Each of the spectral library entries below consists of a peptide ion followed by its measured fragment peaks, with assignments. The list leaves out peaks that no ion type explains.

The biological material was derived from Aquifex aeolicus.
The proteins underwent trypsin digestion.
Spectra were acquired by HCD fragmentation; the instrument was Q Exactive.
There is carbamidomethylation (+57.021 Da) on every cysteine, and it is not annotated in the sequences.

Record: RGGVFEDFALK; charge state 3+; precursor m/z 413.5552
- 260.195,386 (y2)
- 271.149,282 (b3)
- 342.225,611 (a4)
- 370.220,999 (b4)
- 517.286,345 (b5)
- 593.327,289 (y5)
- 722.369,433 (y6)
Conf.: high